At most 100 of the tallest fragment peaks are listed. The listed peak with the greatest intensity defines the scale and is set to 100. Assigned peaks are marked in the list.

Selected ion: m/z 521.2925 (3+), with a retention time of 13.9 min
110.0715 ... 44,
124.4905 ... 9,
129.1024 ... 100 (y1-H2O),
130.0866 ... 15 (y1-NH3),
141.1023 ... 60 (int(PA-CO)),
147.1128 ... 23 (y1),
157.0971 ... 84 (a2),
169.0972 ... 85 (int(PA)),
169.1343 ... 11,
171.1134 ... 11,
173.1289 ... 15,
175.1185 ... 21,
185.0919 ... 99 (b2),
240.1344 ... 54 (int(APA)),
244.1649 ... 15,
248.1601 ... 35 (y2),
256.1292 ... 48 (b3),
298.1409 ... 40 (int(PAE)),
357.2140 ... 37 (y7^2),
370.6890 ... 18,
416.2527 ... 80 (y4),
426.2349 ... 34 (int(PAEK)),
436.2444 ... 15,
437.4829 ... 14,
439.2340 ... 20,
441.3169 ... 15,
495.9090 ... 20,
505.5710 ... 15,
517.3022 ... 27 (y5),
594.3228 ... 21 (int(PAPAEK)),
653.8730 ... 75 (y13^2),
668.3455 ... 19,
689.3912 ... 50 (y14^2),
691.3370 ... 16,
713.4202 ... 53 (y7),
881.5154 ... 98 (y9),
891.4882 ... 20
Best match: SPAPAEKPAPVTPATK [near certain]
PTMs: none
Molecular formula: C70H116N18O22
Cleavages seen: 8 of 15
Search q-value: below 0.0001
Protein's organism: Diaphorina citri
Precursor neutral mass: 1560.856 Da
Order taken from the database: S1-P2, P4-K7, P8-A9, P10-V11, P13-A14

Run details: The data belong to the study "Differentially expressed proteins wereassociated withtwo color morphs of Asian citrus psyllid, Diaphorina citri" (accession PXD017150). The biological material was derived from Diaphorina citri. Proteins were cut into peptides with trypsin. The experiment used Q Exactive as its mass spectrometer.